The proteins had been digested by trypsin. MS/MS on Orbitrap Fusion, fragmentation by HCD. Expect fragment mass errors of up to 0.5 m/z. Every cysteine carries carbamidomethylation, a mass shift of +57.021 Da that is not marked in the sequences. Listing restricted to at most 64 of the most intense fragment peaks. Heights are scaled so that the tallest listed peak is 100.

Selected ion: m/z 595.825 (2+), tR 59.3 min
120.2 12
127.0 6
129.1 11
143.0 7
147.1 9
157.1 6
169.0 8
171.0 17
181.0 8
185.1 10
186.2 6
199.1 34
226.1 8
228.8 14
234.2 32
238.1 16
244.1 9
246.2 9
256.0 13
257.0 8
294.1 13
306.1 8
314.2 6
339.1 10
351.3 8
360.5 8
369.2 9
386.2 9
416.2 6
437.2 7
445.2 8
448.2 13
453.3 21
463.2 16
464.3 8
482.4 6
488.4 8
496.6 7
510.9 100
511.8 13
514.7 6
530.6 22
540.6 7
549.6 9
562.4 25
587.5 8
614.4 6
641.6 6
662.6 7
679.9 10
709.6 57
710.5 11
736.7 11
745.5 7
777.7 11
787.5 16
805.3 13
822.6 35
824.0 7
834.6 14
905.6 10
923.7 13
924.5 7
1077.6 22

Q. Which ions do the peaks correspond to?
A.
147.1: y1 +K
234.2: y2 +S
463.2: y4 +ND
562.4: y5 +V
709.6: y6 +F
822.6: y7 +L
923.7: y8 +T
510.9: y9^2+ +P
1077.6: y10 +G
171.0: b2 +IG
369.2: b4 +PT
482.4: b5 +L
129.1: y1-18
445.2: y4-18
905.6: y8-18
351.3: b4-18
143.0: a2
120.2: immonium F
924.5: y8 M+1

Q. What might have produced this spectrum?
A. IGPTLFVNDSK
Confidence: almost certain, 99%

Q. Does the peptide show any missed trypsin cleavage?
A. None.

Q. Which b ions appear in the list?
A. b2, b4 and b5.

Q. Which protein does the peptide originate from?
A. UDP-N-acetylmuramoylalanine--D-glutamate ligase (murD, A0A2N9AIS7), residues 323 to 333.